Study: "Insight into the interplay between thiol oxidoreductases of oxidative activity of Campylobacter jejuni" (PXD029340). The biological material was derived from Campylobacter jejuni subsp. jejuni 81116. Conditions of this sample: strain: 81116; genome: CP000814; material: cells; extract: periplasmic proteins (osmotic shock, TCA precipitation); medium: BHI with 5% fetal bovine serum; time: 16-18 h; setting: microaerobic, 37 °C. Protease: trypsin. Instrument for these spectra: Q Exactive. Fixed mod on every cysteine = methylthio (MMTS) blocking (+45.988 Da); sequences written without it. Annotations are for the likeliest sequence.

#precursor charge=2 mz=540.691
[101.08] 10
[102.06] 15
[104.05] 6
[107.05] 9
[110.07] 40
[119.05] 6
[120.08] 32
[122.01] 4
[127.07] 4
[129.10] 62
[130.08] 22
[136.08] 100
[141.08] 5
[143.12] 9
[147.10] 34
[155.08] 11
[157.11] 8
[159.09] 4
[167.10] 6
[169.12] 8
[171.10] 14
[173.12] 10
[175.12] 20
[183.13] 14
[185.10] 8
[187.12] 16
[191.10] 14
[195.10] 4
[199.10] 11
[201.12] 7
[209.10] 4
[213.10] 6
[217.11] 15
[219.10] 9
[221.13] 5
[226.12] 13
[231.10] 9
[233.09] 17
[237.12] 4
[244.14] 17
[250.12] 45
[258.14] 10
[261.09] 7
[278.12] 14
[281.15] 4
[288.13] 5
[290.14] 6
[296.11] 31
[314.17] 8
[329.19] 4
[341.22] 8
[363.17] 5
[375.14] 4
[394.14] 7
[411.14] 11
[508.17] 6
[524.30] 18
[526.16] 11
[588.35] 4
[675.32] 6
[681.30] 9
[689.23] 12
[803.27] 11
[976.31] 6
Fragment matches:
mz,ion
296.11,y(2)
411.14,y(3)
526.16,y(4)
689.23,y(5)
803.27,y(6)
278.12,b(2)
261.09,b(2)-NH3
250.12,a(2)
508.17,NYDD internal
136.08,immonium Y
First choice: NYNYDDCK (confidence 99%)
Elemental formula: C44H61N11O17S2
Theoretical neutral mass: 1079.3688 Da
Share of listed intensity explained: 29%
Cleavages seen: 5 of 7
Observed mass: 1079.367 Da
Order taken from the database: N1-Y2, C7-K8